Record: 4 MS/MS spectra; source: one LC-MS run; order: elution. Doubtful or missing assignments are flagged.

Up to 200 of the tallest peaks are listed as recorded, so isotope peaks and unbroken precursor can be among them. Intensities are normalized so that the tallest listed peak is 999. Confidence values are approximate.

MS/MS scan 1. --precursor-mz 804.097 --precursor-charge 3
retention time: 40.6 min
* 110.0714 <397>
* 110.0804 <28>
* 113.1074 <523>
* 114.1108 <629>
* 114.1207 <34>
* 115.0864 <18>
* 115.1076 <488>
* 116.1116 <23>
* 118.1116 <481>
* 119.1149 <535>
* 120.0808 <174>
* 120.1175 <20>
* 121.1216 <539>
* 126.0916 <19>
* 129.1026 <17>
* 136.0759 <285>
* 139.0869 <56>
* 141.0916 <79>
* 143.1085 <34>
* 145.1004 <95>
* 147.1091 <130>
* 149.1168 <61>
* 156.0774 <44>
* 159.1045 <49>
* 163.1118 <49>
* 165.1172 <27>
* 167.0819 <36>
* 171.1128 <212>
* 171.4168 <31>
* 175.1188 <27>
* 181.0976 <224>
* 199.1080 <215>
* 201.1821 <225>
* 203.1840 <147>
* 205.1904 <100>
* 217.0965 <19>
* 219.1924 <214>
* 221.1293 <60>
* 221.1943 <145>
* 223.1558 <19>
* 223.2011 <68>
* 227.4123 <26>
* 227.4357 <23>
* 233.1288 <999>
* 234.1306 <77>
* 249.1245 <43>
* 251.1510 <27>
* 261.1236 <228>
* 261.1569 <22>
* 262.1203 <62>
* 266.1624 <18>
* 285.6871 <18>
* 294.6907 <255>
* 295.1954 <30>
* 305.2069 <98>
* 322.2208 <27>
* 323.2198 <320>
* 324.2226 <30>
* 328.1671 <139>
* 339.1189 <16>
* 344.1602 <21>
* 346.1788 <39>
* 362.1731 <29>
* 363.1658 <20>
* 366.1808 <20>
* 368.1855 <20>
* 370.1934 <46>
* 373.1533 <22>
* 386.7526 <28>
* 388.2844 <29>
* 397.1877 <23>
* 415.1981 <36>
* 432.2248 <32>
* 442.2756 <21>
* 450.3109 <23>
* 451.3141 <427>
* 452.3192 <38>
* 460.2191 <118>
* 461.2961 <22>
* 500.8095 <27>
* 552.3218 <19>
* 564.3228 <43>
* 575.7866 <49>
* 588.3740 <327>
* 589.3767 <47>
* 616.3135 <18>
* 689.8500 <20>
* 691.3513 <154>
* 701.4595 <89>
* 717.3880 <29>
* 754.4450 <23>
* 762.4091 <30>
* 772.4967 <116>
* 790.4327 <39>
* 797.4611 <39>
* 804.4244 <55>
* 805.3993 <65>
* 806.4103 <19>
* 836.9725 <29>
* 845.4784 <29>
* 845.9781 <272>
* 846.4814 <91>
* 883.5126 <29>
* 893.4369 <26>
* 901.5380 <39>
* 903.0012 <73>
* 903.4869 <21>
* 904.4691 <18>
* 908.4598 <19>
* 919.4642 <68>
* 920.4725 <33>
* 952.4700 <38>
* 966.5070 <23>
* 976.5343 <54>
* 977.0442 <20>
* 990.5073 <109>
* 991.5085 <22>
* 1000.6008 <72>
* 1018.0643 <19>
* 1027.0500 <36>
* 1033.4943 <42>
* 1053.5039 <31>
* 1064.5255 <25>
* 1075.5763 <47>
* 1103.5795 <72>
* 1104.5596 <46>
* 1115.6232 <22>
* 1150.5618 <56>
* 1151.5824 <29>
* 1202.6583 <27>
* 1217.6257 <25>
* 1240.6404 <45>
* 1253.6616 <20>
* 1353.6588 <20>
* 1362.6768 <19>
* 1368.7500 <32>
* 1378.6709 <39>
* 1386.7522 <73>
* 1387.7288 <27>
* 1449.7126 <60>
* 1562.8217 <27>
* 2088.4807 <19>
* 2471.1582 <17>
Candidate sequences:
* [iTRAQ8plex]-PYPTFNPSSDVEALHK[iTRAQ8plex], 99%
Monoisotopic mass: 2409.2790 Da | Share of listed intensity explained: 45% | Bond coverage: 9 of 15 | Specificity: one end was not made by the enzyme
Interpreted peaks: 110.0714 [imm. H]; 113.1074 [reporter ion]; 114.1108 [reporter ion]; 114.1207 [reporter ion]; 115.1076 [reporter ion]; 116.1116 [reporter ion]; 118.1116 [reporter ion]; 119.1149 [reporter ion]; 120.1175 [reporter ion]; 121.1216 [reporter ion]; 136.0759 [imm. Y]; 294.6907 [y2++]; 295.1954 [y2++ iso1]; 363.1658 [int. TFN]; 386.7526 [y4++]; 442.2756 [y5-H2O++]; 451.3141 [y1+]; 452.3192 [y1+ iso1]; 460.2191 [int. PTFN]; 500.8095 [y6++]; 588.3740 [y2+]; 589.3767 [y2+ iso1]; 701.4595 [y3+]; 772.4967 [y4+]; 883.5126 [y5-H2O+]; 901.5380 [y5+]; 1000.6008 [y6+]; 1103.5795 [b7-H2O+]; 1104.5596 [b7-NH3+]; 1115.6232 [y7+]; 1202.6583 [y8+]; 1368.7500 [y10-H2O+]; 1386.7522 [y10+]

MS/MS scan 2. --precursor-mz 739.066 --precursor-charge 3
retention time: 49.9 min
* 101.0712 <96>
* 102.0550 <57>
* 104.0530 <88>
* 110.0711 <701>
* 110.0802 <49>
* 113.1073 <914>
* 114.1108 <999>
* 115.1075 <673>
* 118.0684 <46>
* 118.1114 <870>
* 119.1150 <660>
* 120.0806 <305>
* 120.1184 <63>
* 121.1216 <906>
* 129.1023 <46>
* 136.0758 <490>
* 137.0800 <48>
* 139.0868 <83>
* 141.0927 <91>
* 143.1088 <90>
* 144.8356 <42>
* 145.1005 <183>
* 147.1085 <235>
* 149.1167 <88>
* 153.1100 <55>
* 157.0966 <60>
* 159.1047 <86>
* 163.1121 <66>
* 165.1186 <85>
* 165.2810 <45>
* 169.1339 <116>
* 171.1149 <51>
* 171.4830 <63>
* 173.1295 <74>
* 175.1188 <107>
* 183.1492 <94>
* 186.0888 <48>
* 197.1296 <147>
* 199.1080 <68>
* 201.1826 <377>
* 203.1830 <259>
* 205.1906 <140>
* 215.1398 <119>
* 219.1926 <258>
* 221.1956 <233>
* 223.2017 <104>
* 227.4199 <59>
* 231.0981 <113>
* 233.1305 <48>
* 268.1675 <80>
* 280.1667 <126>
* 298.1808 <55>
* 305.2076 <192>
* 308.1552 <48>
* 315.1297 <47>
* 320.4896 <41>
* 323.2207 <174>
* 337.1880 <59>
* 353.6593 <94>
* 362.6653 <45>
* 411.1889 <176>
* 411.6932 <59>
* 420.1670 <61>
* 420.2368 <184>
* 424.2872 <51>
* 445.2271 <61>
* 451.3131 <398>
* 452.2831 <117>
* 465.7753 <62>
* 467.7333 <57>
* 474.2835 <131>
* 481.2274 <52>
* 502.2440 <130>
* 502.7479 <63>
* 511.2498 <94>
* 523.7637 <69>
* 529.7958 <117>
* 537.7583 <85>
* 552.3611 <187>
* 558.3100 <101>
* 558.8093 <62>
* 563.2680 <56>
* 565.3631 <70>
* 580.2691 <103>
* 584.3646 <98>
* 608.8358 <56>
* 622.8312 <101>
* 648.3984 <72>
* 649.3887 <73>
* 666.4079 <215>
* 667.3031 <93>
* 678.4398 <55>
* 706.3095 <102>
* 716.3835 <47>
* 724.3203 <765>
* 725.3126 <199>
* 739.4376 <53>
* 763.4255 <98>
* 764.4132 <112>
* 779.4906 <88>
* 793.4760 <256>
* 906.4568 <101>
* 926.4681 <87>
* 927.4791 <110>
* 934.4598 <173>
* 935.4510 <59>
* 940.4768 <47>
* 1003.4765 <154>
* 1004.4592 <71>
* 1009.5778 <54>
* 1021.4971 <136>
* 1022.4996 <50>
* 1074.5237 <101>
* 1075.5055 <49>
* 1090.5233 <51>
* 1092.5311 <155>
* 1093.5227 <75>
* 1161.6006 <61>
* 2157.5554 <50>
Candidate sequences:
* [iTRAQ8plex]-DC[Carbamidomethyl]SGPLSALTELNTK[iTRAQ8plex] selected as M+1, 99%
Monoisotopic mass: 2213.1823 Da | Share of listed intensity explained: 46% | Bond coverage: 12 of 14 | Protein: BCL2 interacting protein 1 (BNIP1, A0A452DVN7)
Interpreted peaks: 102.0550 [imm. E]; 113.1073 [reporter ion]; 114.1108 [reporter ion]; 115.1075 [reporter ion]; 118.1114 [reporter ion]; 119.1150 [reporter ion]; 120.1184 [reporter ion]; 121.1216 [reporter ion]; 268.1675 [y2-NH3++]; 420.2368 [b1+]; 451.3131 [y1+]; 552.3611 [y2+]; 580.2691 [b2+]; 648.3984 [y3-H2O+]; 649.3887 [y3-NH3+]; 666.4079 [y3+]; 667.3031 [b3+]; 706.3095 [b4-H2O+]; 724.3203 [b4+]; 779.4906 [y4+]; 934.4598 [b6+]; 1003.4765 [b7-H2O+]; 1009.5778 [y6+]; 1021.4971 [b7+]; 1022.4996 [b7+ iso1]; 1074.5237 [b8-H2O+]; 1092.5311 [b8+]

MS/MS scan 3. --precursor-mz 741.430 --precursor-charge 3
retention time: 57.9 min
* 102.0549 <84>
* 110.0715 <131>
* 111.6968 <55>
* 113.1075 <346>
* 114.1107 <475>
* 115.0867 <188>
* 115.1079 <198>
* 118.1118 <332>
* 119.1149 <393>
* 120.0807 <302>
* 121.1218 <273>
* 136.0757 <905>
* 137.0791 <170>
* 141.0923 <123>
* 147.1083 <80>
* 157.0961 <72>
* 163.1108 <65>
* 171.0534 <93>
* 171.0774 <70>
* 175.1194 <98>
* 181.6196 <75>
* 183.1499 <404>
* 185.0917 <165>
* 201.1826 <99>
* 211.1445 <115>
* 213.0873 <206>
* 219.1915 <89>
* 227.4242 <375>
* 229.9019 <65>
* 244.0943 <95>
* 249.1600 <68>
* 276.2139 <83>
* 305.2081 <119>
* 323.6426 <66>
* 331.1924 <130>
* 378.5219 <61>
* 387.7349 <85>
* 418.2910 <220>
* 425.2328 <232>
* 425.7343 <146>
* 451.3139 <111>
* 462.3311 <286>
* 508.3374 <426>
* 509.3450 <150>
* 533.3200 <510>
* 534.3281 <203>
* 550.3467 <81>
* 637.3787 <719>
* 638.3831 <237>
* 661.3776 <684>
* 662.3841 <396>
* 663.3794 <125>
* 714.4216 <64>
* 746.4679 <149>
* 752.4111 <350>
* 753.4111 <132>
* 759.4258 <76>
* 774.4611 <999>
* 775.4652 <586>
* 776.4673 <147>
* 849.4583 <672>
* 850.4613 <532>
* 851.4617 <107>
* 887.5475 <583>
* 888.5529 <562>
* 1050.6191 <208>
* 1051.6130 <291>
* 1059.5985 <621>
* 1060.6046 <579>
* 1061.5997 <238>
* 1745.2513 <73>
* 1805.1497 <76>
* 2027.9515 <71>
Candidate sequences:
* [iTRAQ8plex]-LDQLIYIPLPDE[Carbamidomethyl]K[iTRAQ8plex], 75%
* something unlisted, 25%
Interpreted peaks: 113.1075 [reporter ion]; 114.1107 [reporter ion]; 115.1079 [reporter ion]; 118.1118 [reporter ion]; 119.1149 [reporter ion]; 121.1218 [reporter ion]; 136.0757 [imm. Y]; 137.0791 [imm. Y iso1]; 183.1499 [int. IP-CO]; 185.0917 [int. PD-CO]; 211.1445 [int. IP]; 213.0873 [int. PD]; 418.2910 [b1+]; 425.2328 [y4++]; 425.7343 [y4++ iso1]; 451.3139 [y1+]; 533.3200 [b2+]; 534.3281 [b2+ iso1]; 637.3787 [y2+]; 638.3831 [y2+ iso1]; 661.3776 [b3+]; 662.3841 [b3+ iso1]; 746.4679 [a4+]; 752.4111 [y3+]; 753.4111 [y3+ iso1]; 774.4611 [b4+]; 775.4652 [b4+ iso1]; 776.4673 [b4+ iso2]; 849.4583 [y4+]; 850.4613 [y4+ iso1]; 851.4617 [y4+ iso2]; 887.5475 [b5+]; 888.5529 [b5+ iso1]; 1050.6191 [b6+]; 1059.5985 [y6+]; 1060.6046 [y6+ iso1]; 1061.5997 [y6+ iso2]

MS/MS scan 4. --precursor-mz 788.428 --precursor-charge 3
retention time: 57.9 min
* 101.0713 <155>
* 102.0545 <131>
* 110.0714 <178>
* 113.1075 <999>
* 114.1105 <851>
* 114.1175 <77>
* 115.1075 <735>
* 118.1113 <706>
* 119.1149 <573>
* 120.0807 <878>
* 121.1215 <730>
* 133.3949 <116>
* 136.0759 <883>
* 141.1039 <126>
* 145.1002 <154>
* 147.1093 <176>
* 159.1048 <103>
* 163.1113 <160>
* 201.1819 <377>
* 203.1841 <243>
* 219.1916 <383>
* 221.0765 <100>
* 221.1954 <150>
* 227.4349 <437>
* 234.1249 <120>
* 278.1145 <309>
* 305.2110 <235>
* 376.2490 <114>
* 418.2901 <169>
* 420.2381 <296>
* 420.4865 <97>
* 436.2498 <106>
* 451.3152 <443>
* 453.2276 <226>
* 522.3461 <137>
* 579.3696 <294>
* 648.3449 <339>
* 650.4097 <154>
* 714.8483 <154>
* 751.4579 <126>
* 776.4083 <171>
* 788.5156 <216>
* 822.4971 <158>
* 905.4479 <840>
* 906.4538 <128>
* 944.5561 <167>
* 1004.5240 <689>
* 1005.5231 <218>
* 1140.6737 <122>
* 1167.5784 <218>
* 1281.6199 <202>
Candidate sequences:
* [iTRAQ8plex]-DIN[Deamidated]QEVYNFLATAGAK[iTRAQ8plex], 98%
Monoisotopic mass: 2362.2630 Da | Share of listed intensity explained: 68% | Bond coverage: 13 of 15
Interpreted peaks: 101.0713 [imm. Q]; 102.0545 [imm. E]; 113.1075 [reporter ion]; 114.1105 [reporter ion]; 114.1175 [reporter ion]; 115.1075 [reporter ion]; 118.1113 [reporter ion]; 119.1149 [reporter ion]; 121.1215 [reporter ion]; 136.0759 [imm. Y]; 278.1145 [int. YN]; 305.2110 [whole tag]; 420.2381 [b1+]; 451.3152 [y1+]; 522.3461 [y2+]; 579.3696 [y3+]; 648.3449 [b3+]; 650.4097 [y4+]; 751.4579 [y5+]; 776.4083 [b4+]; 822.4971 [y6+]; 905.4479 [b5+]; 906.4538 [b5+ iso1]; 1004.5240 [b6+]; 1005.5231 [b6+ iso1]; 1167.5784 [b7+]; 1281.6199 [b8+]

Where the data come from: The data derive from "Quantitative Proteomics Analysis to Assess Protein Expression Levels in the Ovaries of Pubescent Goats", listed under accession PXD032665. Organism(s): Capra hircus. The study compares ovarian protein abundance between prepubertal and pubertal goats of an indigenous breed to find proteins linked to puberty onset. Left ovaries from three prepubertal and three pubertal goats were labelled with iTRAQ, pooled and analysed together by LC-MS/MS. Recorded for this sample: strain: Anhui white goat; material: ovary; itraq mix: prepubertal and pubertal ovaries. The proteins were cleaved with trypsin. Instrument = Q Exactive HF.